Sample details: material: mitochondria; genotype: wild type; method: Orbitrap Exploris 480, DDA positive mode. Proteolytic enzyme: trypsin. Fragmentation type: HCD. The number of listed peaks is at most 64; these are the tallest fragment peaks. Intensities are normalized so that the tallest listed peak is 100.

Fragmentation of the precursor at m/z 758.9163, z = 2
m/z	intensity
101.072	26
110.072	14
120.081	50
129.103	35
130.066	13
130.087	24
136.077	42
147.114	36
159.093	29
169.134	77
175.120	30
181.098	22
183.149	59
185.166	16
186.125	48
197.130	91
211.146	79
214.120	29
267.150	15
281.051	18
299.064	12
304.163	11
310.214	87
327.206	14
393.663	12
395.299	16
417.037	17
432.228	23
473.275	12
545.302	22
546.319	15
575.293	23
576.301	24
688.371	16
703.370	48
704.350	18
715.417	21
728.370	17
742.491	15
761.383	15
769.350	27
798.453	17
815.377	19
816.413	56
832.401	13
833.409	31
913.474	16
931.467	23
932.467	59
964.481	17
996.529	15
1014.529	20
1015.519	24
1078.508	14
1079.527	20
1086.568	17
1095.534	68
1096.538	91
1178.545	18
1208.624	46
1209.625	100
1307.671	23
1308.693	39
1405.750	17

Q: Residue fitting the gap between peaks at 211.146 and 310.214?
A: The difference is 99.068, which corresponds to valine (V), residue mass 99.068.

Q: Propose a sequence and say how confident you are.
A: IPVLYVQEGNWAK
Reliability: 99%

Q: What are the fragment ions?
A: 101.072 immonium Q, 129.103 y1-H2O, 130.087 y1-NH3, 136.077 immonium Y, 147.114 y1, 159.093 immonium W, 183.149 a2, 211.146 b2, 310.214 b3, 575.293 y5, 815.377 y7-NH3, 832.401 y7, 931.467 y8